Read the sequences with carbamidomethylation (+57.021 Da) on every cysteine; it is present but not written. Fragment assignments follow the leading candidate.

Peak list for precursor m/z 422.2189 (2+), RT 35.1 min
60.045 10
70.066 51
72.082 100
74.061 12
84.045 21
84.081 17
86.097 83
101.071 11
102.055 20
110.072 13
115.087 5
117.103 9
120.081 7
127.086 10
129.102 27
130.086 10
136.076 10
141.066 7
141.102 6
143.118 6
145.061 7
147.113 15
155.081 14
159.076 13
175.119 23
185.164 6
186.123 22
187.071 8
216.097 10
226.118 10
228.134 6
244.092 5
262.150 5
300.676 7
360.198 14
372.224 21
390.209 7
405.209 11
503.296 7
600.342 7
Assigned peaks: 60.045 [imm. S] | 70.066 [imm. P] | 84.045 [imm. E-H2O] | 86.097 [imm. L/I] | 101.071 [imm. Q] | 102.055 [imm. E] | 159.076 [a2] | 175.119 [y1] | 187.071 [b2] | 216.097 [a3] | 244.092 [b3] | 262.150 [y2] | 300.676 [y5++] | 390.209 [y3] | 503.296 [y4] | 600.342 [y5]
Call: GEGPLQSR
Confidence in the match: 99%
Other candidates: none in contention
Modified residues: none | Molecular formula: C34H58N12O13 | Error: -1.6 ppm | Share of listed intensity explained: 44% | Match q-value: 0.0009 | From protein: Integrin alpha-7 isoform X1 (itga7, A0AC58GRA4) | Stretches of unproven order: G1-E2

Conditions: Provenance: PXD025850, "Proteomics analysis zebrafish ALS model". organism=Danio rerio. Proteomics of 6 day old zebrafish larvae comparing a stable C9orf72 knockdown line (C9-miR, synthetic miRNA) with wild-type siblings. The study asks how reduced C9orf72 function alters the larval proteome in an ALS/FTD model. The peptides result from digestion with trypsin. Instrument | Q Exactive.